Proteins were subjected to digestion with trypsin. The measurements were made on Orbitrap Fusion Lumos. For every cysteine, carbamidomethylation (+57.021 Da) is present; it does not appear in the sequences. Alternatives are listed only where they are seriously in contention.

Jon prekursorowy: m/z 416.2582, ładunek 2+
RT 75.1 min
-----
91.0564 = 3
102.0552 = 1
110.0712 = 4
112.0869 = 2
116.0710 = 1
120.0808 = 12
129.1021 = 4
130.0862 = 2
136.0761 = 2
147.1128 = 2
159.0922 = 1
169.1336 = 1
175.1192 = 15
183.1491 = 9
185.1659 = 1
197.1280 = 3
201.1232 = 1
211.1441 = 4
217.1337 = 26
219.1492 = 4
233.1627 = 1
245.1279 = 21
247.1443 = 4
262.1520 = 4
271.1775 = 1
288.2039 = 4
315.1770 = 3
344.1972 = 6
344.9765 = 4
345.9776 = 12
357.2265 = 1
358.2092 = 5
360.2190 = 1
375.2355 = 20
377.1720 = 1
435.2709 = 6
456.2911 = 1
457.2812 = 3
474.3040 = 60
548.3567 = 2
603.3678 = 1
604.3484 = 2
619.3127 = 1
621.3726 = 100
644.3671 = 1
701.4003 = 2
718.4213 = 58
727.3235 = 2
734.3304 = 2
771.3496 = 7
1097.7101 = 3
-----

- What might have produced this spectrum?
  1. LPFVLSR, 99%

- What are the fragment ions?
  Imm-R-NH3 112.0869, Imm-F 120.0808, y(1) 175.1192, a(2) 183.1491, internal LS 201.1232, b(2) 211.1441, internal FV-CO 219.1492, y(2)-NH3 245.1279, internal FV 247.1443, y(2) 262.1520, internal PFV 344.1972, y(3)-H2O 357.2265, b(3) 358.2092, y(3) 375.2355, y(4)-H2O 456.2911, b(4) 457.2812, y(4) 474.3040, y(5)-H2O 603.3678, y(5)-NH3 604.3484, y(5) 621.3726, y(6)-NH3 701.4003, y(6) 718.4213

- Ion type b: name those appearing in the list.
  b2, b3 and b4.

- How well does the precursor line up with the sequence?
  The theoretical m/z is 416.2580, which gives an error of +0.5 ppm.